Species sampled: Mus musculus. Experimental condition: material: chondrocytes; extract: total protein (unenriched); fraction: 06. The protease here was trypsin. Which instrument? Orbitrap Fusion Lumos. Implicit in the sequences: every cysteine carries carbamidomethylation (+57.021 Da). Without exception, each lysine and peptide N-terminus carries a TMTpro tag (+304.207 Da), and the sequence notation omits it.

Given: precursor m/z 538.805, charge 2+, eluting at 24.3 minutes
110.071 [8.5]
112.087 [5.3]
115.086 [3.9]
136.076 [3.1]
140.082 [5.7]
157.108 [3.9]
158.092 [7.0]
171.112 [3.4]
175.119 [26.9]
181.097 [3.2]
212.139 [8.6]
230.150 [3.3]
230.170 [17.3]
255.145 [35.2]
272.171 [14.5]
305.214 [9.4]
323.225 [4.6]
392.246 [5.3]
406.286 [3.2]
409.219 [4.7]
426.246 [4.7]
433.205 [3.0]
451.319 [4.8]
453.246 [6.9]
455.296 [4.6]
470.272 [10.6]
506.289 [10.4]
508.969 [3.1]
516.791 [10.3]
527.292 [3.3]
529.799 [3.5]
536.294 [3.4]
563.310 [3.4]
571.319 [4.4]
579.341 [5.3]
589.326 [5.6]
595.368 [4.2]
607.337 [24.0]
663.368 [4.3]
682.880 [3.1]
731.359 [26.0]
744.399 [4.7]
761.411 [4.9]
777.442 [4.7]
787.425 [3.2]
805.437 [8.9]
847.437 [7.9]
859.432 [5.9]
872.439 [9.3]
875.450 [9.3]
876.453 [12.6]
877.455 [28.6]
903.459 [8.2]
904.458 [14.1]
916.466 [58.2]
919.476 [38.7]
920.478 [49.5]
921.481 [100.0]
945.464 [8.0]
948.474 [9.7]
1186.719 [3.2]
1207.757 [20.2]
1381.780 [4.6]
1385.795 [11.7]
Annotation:
* 175.12 = y1
* 272.17 = y2
* 470.27 = y4
* 571.32 = y5
* 392.25 = b1
* 506.29 = b2
* 607.34 = b3
* 805.44 = b5
* 157.11 = y1-H2O
* 158.09 = y1-NH3
* 255.15 = y2-NH3
* 453.25 = y4-NH3
* 589.33 = b3-H2O
* 787.43 = b5-H2O
* 579.34 = a3
* 777.44 = a5
* 529.80 = precursor-H2O²⁺
* 112.09 = R-NH3 immonium
* 305.21 = intact tag
Putative IDs:
* SNTPTPR (0.95)
Elemental formula: C39[13C]7H78N12[15N]2O15 | Bond coverage: 5 of 6